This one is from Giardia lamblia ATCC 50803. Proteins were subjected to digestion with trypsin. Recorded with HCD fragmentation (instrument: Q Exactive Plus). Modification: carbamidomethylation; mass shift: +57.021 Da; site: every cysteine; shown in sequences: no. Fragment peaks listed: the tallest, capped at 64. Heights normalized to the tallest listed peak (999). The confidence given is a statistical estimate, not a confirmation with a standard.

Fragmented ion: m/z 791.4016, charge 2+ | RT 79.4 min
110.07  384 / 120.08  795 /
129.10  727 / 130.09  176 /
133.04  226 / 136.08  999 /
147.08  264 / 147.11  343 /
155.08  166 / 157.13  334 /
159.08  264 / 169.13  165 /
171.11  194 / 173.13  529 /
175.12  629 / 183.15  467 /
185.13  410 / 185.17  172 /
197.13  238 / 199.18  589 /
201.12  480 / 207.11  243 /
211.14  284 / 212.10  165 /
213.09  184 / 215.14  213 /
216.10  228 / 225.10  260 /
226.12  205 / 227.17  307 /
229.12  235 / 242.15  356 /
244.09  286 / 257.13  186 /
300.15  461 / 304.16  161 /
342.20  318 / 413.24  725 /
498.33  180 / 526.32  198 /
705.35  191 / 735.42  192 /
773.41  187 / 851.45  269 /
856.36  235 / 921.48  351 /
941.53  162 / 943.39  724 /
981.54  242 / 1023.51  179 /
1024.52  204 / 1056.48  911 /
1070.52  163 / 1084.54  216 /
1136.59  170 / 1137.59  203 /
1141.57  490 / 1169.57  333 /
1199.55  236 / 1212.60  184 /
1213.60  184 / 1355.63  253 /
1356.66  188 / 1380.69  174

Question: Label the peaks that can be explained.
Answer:
m/z 133.04: Imm-C(cam)
m/z 136.08: Imm-Y
m/z 175.12: y1
m/z 199.18: a2
m/z 227.17: b2
m/z 300.15: internal LDA
m/z 342.20: b3
m/z 413.24: b4
m/z 498.33: a5
m/z 526.32: b5
m/z 856.36: y6
m/z 943.39: y7
m/z 1056.48: y8
m/z 1169.57: y9
m/z 1355.63: y11

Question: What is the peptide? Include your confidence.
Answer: LLDAILSTEQCYR [99%]

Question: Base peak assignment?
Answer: For m/z 136.08, the assignment is Imm-Y: the immonium ion of tyrosine.